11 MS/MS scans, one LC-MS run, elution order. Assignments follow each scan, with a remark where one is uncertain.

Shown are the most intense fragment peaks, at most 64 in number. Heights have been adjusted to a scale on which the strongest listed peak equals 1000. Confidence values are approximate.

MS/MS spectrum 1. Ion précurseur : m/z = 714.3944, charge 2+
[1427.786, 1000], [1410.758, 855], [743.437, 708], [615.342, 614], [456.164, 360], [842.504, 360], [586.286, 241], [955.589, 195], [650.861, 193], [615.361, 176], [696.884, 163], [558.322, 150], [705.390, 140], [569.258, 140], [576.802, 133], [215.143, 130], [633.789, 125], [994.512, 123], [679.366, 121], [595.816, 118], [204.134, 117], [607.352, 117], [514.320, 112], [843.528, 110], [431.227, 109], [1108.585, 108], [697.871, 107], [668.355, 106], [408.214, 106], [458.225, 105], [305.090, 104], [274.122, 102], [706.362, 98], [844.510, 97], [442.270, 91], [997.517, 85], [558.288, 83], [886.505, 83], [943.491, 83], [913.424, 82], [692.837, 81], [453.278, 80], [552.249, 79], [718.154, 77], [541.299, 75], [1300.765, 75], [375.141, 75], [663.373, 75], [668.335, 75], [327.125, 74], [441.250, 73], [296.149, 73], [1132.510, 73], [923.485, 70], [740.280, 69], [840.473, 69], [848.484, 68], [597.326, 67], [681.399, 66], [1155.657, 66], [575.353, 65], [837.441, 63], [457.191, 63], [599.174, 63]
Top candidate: QSGAELVK(cam)PGASVK
Confidence: less likely, 15%
Runners-up: QSGAELVKPGASVK(cam), less likely, 15%; anything else, more likely than not, 70%
Matched peaks, taking the likeliest candidate:
327.13 → b4-NH3
541.30 → y6-NH3
558.32 → y6
569.26 → b6-NH3
705.39 → prec-H2O++
743.44 → y7
842.50 → y8
955.59 → y9
1155.66 → y11
1427.79 → prec

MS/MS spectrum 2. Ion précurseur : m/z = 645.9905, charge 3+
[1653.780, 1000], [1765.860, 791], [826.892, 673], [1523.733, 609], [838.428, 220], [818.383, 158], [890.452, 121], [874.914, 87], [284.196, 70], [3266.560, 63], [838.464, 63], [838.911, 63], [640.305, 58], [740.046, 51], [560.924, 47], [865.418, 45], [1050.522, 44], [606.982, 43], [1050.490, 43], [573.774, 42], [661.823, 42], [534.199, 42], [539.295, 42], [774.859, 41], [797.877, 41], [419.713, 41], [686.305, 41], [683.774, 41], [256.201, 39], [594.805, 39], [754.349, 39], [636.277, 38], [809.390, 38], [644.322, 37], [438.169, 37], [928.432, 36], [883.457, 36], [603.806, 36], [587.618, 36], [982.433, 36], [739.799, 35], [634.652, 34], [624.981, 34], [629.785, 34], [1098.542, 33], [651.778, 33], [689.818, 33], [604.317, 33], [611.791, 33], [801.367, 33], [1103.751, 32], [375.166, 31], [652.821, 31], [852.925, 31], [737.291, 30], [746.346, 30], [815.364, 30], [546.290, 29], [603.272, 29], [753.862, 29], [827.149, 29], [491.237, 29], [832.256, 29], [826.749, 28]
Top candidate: (cam)-LLETTDRPDGHQNNLR
Confidence: less likely, 35%
Runners-up: anything else, more likely than not, 65%
Matched peaks:
256.20 → a2
284.20 → b2
419.71 → y7++
594.81 → y10-H2O++
603.81 → y10++
753.86 → y13-NH3++
818.38 → y14-NH3++
826.89 → y14++
838.43 → y7
874.91 → y15-NH3++
1098.54 → b9
1523.73 → y13
1765.86 → y15

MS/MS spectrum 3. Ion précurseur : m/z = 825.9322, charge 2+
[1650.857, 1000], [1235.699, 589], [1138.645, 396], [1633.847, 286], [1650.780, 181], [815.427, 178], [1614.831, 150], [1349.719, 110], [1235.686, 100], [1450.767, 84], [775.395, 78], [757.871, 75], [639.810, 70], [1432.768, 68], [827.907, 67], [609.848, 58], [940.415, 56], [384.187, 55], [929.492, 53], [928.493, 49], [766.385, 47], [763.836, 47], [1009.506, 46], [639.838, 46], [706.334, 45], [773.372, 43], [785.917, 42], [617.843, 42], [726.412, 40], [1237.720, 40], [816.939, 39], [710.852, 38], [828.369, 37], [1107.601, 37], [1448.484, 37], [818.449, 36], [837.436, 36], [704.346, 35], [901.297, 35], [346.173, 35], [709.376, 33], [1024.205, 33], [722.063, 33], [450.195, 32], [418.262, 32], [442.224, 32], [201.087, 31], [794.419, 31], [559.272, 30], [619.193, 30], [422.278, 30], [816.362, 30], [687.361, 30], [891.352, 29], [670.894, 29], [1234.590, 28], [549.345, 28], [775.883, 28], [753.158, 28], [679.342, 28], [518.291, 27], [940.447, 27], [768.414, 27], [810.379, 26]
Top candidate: EATNPPIIQE(cam)EKPK
Confidence: less likely, 20%
Runners-up: EATNPPIIQEE(cam)KPK, less likely, 20%; EATNPPIIQEEK(cam)PK, less likely, 15%; anything else, about even, 45%
Matched peaks, taking the likeliest candidate:
201.09 → b2
384.19 → int. ATNP
609.85 → y10-NH3++
687.36 → y5
704.35 → b12++
706.33 → b7-NH3
815.43 → y6
816.94 → prec-H2O++
818.45 → b8-H2O
928.49 → y7
929.49 → y7 isotope
1138.65 → y9
1235.70 → y10
1349.72 → y11
1432.77 → y12-H2O
1450.77 → y12
1650.86 → prec

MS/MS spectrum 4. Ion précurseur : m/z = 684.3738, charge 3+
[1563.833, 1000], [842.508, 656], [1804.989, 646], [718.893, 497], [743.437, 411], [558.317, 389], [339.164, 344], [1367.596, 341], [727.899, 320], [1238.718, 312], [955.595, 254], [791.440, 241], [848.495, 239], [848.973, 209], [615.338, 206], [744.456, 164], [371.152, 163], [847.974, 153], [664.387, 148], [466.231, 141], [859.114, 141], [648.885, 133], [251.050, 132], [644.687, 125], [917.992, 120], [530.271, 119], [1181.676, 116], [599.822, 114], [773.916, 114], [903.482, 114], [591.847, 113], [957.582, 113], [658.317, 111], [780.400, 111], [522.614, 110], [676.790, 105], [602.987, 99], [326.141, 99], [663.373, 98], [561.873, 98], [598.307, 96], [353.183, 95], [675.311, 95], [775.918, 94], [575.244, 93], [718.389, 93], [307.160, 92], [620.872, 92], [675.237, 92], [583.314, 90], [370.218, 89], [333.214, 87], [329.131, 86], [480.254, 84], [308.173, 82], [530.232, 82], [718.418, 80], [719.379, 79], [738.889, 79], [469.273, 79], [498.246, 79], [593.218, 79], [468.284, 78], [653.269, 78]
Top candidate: EVQLQQSGPELVK(cam)PGASVK
Confidence: more likely than not, 70%
Runners-up: anything else, less likely, 30%
Matched peaks:
333.21 → y3
339.16 → b3-H2O
469.27 → int. VQLQ
558.32 → y6
663.37 → y13++
718.39 → y14-H2O++
718.89 → y14-NH3++
738.89 → b13-NH3++
743.44 → y7
791.44 → y15++
842.51 → y8
847.97 → y16++
903.48 → b17++
955.60 → y9
1181.68 → y11
1238.72 → y12
1563.83 → y15-H2O
1804.99 → y17-H2O

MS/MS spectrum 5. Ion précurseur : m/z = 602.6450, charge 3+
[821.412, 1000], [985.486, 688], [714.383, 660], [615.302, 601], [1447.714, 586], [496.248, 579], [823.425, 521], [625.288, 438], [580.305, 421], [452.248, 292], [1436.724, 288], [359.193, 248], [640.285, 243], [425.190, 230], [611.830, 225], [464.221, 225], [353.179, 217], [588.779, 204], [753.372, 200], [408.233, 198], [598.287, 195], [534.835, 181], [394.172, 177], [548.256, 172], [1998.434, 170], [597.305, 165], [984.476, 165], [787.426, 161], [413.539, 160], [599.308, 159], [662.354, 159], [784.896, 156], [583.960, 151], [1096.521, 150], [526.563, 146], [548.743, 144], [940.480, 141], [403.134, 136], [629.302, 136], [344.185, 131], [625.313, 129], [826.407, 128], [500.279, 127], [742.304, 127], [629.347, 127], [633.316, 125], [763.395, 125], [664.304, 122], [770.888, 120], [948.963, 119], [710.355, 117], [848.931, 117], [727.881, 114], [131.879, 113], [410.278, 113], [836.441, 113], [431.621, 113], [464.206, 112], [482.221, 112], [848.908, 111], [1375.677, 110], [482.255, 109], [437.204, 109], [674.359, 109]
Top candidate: ELQE(-h2o)LVQYPVEHPDK
Confidence: less likely, 25%
Runners-up: E(-h2o)LQELVQYPVEHPDK, less likely, 10%; anything else, more likely than not, 65%
Matched peaks, taking the likeliest candidate:
353.18 → b3-H2O
359.19 → y3
452.25 → int. QE(-h2o)LV
464.21 → b4-H2O
482.22 → b4
496.25 → y4
548.26 → y9-NH3++
597.31 → y10-H2O++
625.29 → y5
821.41 → y7
984.48 → y8
985.49 → b8
1447.71 → b12

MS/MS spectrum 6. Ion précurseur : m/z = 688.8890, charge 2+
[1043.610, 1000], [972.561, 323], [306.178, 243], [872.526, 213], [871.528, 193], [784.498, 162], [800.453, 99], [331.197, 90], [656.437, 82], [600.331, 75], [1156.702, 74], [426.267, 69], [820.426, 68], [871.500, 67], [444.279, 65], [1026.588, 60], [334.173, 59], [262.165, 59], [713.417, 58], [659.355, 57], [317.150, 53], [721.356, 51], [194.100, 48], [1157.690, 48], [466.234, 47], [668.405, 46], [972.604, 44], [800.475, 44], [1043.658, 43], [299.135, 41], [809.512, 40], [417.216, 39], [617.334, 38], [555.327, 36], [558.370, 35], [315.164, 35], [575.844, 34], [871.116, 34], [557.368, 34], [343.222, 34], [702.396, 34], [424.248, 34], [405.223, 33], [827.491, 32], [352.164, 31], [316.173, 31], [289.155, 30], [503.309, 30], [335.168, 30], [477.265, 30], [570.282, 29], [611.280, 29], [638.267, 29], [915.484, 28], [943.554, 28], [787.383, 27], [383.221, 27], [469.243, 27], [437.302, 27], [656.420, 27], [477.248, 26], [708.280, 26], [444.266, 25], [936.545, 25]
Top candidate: (cam)-YLATSQVLLSPK
Confidence: more likely than not, 80%
Runners-up: anything else, less likely, 20%
Matched peaks:
306.18 → a2
331.20 → y3
334.17 → b2
426.27 → y4-H2O
444.28 → y4
557.37 → y5
656.44 → y6
721.36 → b6
784.50 → y7
820.43 → b7
871.53 → y8
872.53 → y8 isotope
915.48 → b8-H2O
972.56 → y9
1026.59 → y10-NH3
1043.61 → y10
1156.70 → y11

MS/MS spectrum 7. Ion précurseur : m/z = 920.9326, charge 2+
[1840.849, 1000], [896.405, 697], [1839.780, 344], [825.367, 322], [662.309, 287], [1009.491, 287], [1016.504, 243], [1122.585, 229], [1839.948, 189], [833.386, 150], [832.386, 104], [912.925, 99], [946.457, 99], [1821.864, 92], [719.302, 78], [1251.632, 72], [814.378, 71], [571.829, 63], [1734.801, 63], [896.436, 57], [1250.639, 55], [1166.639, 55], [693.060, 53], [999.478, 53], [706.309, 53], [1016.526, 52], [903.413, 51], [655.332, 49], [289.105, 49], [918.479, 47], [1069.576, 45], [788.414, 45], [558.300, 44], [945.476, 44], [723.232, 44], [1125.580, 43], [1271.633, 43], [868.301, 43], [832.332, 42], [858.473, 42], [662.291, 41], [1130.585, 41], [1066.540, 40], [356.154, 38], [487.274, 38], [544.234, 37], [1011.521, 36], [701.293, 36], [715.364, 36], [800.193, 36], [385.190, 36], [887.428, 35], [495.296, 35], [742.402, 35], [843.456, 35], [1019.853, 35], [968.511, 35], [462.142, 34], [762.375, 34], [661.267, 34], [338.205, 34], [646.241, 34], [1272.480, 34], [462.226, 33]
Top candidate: TTDC(cam)LQLLAYGNQESK
Confidence: highly likely, 85%
Runners-up: TTDC(cam)LQILAYGNQESK, less likely, 5%
Calculated monoisotopic mass: 1839.8673 Da; Error: -9.0 ppm; Explained intensity: 41%
Matched peaks, taking the likeliest candidate:
662.31 → y6
701.29 → b6-H2O
719.30 → b6
762.38 → y13++
814.38 → b7-H2O
825.37 → y7
832.39 → b7
896.41 → y8
945.48 → b8
999.48 → b9-NH3
1009.49 → y9
1016.50 → b9
1122.59 → y10
1250.64 → y11
1251.63 → y11 isotope

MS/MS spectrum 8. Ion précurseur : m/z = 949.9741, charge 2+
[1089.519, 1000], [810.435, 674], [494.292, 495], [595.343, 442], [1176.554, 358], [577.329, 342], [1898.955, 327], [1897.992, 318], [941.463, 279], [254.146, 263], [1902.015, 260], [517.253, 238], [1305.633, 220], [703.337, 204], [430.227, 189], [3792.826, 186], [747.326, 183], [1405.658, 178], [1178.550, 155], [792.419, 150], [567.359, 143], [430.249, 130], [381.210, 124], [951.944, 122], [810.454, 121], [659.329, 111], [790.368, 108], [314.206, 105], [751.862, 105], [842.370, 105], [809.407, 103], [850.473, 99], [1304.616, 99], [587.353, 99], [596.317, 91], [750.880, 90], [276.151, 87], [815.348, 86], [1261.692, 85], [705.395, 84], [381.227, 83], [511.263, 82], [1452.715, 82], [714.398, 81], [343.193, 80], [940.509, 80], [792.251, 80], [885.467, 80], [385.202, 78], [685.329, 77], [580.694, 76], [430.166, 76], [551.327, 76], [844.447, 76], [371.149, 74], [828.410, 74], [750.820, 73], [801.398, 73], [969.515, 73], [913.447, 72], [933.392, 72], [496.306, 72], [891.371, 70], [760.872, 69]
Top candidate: GQ(-nh3)IVLTQSPAVM(ox)SASPGEK
Confidence: more likely than not, 70%
Runners-up: anything else, less likely, 30%
Matched peaks:
254.15 → a3
276.15 → y2
314.21 → int. VLT
381.21 → b4
430.23 → y4
494.29 → b5
517.25 → y5
577.33 → b6-H2O
595.34 → b6
703.34 → y14++
705.40 → b7-H2O
750.88 → y15-H2O++
792.42 → b8-H2O
809.41 → y16++
810.44 → b8
941.46 → prec-NH3++
1089.52 → y11
1176.55 → y12
1304.62 → y13
1405.66 → y14
1452.72 → b15-NH3
1898.96 → prec

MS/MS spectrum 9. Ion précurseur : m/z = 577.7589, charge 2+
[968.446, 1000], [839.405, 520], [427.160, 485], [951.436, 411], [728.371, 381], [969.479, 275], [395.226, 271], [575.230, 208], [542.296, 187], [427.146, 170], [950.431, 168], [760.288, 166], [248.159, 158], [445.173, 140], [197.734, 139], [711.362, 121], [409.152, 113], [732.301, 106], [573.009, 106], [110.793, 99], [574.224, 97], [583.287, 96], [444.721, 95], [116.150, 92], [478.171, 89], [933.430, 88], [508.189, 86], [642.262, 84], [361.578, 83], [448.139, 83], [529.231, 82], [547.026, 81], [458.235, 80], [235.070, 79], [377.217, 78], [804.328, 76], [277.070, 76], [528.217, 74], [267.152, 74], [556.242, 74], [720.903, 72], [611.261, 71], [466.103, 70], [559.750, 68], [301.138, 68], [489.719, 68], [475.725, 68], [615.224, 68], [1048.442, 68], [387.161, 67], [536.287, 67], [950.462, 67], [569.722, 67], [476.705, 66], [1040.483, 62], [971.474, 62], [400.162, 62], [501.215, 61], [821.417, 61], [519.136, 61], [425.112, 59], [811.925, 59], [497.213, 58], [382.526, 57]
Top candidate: DAEE(-h2o)WFFTK
Confidence: more likely than not, 80%
Runners-up: DAE(-h2o)EWFFTK, less likely, 5%
Matched peaks, taking the likeliest candidate:
248.16 → y2
377.22 → y3-H2O
395.23 → y3
427.15 → b4
427.16 → int. EE(-h2o)W
475.73 → y7-H2O++
542.30 → y4
574.22 → int. EE(-h2o)WF
728.37 → y5
760.29 → b6
839.41 → y6
950.43 → y7-H2O
968.45 → y7

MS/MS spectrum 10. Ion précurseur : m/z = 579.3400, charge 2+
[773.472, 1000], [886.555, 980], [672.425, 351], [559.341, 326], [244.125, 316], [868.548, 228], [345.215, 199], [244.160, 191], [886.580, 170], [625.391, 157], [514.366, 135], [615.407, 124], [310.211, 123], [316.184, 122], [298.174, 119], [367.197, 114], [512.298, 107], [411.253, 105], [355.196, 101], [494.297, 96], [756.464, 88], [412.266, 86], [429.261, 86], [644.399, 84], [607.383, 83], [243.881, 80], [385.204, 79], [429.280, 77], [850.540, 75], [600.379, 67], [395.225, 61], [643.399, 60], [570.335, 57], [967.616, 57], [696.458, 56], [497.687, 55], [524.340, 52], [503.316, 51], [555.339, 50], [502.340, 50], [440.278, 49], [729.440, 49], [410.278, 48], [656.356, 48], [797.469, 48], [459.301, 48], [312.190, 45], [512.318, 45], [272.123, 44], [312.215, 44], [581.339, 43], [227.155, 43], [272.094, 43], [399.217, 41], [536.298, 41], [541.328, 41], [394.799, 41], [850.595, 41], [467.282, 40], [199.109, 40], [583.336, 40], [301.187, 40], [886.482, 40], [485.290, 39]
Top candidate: (cam)-DVLTITLTPK
Confidence: about even, 60%
Runners-up: D(cam)VLTITLTPK, less likely, 10%; anything else, less likely, 30%
Matched peaks, taking the likeliest candidate:
244.13 → a2
272.12 → b2
298.17 → int. TIT-H2O
312.19 → int. LTP
316.18 → int. TIT
345.22 → y3
367.20 → b3-H2O
385.20 → b3
541.33 → y5-H2O
559.34 → y5
570.34 → prec-H2O++
672.43 → y6
773.47 → y7
868.55 → y8-H2O
886.56 → y8
967.62 → y9-H2O

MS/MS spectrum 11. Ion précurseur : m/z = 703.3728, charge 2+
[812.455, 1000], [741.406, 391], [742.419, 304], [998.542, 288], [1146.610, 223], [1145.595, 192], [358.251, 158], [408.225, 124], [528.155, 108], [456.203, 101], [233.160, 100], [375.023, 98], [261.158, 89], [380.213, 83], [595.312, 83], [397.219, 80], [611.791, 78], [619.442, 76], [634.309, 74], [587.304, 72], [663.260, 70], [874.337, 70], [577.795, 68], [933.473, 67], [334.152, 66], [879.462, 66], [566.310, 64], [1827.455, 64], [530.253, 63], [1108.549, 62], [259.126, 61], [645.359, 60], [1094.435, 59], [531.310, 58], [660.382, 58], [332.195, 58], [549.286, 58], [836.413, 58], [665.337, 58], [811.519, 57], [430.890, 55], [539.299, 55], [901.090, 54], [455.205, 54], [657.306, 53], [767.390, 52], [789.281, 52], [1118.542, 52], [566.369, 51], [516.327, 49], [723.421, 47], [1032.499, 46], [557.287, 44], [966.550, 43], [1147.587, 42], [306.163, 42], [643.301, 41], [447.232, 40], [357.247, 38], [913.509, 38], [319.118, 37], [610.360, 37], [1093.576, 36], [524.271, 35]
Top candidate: FIFWAPESAPLK
Confidence: more likely than not, 70%
Runners-up: anything else, less likely, 30%
Matched peaks:
233.16 → a2
261.16 → b2
357.25 → y3
408.23 → b3
447.23 → int. IFW
665.34 → b5
741.41 → y7
812.46 → y8
998.54 → y9
1145.60 → y10

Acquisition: In terms of species, the sample is from Mus musculus. The study asks how loss of LRRC23, a protein needed to stabilise the sperm axoneme, changes the sperm proteome. Whole sperm from Lrrc23 wild-type and knockout mice were compared by label-free proteomics, one run per genotype. Recorded for this sample: material: sperm; genotype: Lrrc23 knockout; extract: urea lysate, trypsin digest. The proteins underwent trypsin digestion. Instrument of acquisition: timsTOF Pro.